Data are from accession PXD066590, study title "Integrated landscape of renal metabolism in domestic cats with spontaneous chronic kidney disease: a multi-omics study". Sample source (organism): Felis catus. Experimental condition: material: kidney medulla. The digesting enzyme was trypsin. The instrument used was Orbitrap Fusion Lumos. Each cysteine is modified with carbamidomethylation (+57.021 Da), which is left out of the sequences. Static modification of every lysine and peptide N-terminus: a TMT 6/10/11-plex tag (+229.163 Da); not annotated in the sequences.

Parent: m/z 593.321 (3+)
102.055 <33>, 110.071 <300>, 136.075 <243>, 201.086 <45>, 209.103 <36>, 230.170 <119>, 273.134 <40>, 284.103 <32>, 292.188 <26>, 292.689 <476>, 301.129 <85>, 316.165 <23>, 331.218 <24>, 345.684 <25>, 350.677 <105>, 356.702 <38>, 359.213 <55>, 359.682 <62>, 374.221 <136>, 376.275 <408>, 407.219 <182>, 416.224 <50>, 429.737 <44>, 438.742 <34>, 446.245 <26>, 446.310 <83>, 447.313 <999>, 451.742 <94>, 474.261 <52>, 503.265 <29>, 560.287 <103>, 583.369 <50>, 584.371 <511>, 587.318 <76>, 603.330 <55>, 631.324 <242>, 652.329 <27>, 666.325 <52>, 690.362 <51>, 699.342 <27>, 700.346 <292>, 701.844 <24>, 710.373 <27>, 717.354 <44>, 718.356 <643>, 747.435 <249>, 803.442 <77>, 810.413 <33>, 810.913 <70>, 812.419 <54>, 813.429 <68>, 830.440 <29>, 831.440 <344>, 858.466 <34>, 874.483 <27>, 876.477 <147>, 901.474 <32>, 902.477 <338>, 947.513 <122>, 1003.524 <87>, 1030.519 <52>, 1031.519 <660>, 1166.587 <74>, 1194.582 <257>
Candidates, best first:
#1 ESGGASLAEYHAK [confident, 99%]
Molecular formula: C72[13C]8H126N18[15N]2O25
Calculated monoisotopic mass: 1776.9412 Da
Share of listed intensity explained: 87%
Bond coverage: 12 of 12
From protein: Apolipoprotein A-I (APOA1, A0ABI7YH13)
Protein positions: 256-268
Residues whose order the peaks leave open: none
Identified fragments: 447.313 = y2, 1031.519 = b9, 718.356 = b6, 584.371 = y3, 292.689 = y3++, 376.275 = y1, 831.440 = b7, 902.477 = b8, 110.071 = imm. H, 700.346 = b6-H2O, 1194.582 = b10, 747.435 = y4, 136.075 = imm. Y, 631.324 = b5, 876.477 = y5, 374.221 = y4++, 947.513 = y6, 230.170 = tag ion, 560.287 = b4, 1003.524 = a9, 301.129 = internal YH, 803.442 = a7, 587.318 = prec-H2O+++, 1166.587 = a10, 813.429 = b7-H2O, 603.330 = a5, 359.213 = b1, 666.325 = b11++, 474.261 = y6++, 690.362 = a6, 201.086 = internal AE, 429.737 = y5-H2O++, 273.134 = internal YH-CO, 209.103 = internal HA, 858.466 = y5-H2O, 438.742 = y5++, 102.055 = imm. E, 503.265 = b3, 710.373 = y12++, 874.483 = a8, 446.245 = b2, 701.844 = b12++, 331.218 = a1